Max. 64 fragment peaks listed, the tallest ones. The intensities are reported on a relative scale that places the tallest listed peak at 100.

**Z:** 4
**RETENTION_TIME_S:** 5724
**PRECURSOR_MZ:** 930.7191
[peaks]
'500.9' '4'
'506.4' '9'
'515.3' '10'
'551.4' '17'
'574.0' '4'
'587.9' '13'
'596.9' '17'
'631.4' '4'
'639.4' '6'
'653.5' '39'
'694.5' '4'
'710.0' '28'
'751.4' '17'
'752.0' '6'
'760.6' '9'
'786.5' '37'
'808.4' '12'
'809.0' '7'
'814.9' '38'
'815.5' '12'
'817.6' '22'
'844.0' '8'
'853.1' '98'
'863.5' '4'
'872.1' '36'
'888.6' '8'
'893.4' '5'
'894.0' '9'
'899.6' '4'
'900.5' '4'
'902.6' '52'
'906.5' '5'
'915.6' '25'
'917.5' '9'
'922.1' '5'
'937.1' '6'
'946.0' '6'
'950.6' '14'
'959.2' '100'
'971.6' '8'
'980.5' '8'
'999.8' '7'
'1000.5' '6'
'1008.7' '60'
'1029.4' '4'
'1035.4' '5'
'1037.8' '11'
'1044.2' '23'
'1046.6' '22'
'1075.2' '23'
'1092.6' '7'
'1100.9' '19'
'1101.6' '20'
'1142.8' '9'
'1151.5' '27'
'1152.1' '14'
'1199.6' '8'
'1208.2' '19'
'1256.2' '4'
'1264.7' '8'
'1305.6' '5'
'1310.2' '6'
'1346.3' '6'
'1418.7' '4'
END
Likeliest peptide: (tmt)-QIC(cam)C(cam)HTYLLTNAVSSNGPSGNDTPEELRK(tmt) (prob. 98%)
Modified residues: a TMT 6/10/11-plex tag on the N-terminus, carbamidomethylation on C3, carbamidomethylation on C4 and a TMT 6/10/11-plex tag on K29
Calculated monoisotopic mass: 3718.8449 Da
Error: +0.6 ppm
Bonds covered: 16 of 28
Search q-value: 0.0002
Protein's organism: Homo sapiens
Order taken from the database: Q1-C3, C4-T6, P18-S19, G20-D22, P24-K29
Explained peaks: 959.2 is y16^2, 853.1 is b12^2, 1008.7 is y17^2, 902.6 is b13^2, 653.5 is b8^2, 814.9 is y13^2, 786.5 is y12^2, 872.1 is y14^2, 710.0 is b9^2, 1151.5 is y20^2, 915.6 is y15^2, 1075.2 is b17^2, 1044.2 is y18^2, 817.6 is b11^2, 1046.6 is b16^2, 1101.6 is y7, 1208.2 is y21^2, 1100.9 is y19^2, 596.9 is b7^2, 551.4 is y7^2, 1037.8 is b16-H2O^2, 515.3 is b6^2 or y2-NH3, 760.6 is b10^2, 1264.7 is y22^2, 980.5 is b15-H2O^2, 1310.2 is b22^2, 1000.5 is y6, 946.0 is b14^2, 1346.3 is y23^2, 1305.6 is b8, 694.5 is y10^2, 631.4 is b3, 500.9 is y6^2, 1418.7 is b9, 1029.4 is b6

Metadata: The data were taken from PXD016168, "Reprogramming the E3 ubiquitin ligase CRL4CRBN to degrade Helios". Species sampled: Homo sapiens. Sample details: run type: fraction series; strain: Jurkat; material: cells; health: T-cell acute lymphoblastic leukemia cell line; time: 4 hours; tmt channels: vehicle (DMSO) x3, ALV1 1 µM, ALV2 1 µM; fraction: 5. Proteins were proteolysed with trypsin. Run on Orbitrap Fusion Lumos, fragmented with CID. MS2 resolution: low (0.5 m/z tolerance).